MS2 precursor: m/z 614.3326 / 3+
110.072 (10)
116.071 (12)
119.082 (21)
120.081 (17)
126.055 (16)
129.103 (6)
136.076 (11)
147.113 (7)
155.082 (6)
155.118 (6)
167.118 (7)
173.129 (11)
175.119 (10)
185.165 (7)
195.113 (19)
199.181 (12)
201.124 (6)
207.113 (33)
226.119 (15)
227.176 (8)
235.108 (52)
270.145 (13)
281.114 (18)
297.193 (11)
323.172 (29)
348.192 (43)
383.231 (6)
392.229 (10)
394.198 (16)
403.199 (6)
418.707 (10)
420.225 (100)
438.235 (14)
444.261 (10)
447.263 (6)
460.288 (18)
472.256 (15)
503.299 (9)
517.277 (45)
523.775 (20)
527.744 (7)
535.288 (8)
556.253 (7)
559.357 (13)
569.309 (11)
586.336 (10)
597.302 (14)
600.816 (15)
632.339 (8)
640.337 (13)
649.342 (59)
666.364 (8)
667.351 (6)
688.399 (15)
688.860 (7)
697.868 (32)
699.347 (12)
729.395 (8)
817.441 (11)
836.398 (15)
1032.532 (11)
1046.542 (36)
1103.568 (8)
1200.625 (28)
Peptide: SFLVPPPAGGTEEVATIR
Posterior probability: 99%
Mods: none; Formula: C83H133N21O26; Precursor error: +1.6 ppm; Bond coverage: 12 of 17; Protein's organism: Homo sapiens; Precursor neutral mass: 1839.976 Da; Order taken from the database: S1-F2, G9-T11, A15-I17
Explained peaks:
immonium F	120.081
y1	175.119
a2	207.113
internal-PAG	226.119
b2	235.108
internal-PPAG	323.172
b3	348.192
internal-PPPAG	420.225
b4	447.263
y4	460.288
y5	559.357
y12^2	600.816
y13-H2O^2	640.337
y13^2	649.342
y6	688.399
y14-H2O^2	688.860
y14^2	697.868
y7	817.441
y10	1032.532
y11	1103.568
y12	1200.625

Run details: Sampled organism(s): Homo sapiens. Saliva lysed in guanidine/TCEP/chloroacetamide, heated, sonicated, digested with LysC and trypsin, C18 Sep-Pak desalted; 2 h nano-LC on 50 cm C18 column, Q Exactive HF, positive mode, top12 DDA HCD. The data were collected using HCD fragmentation.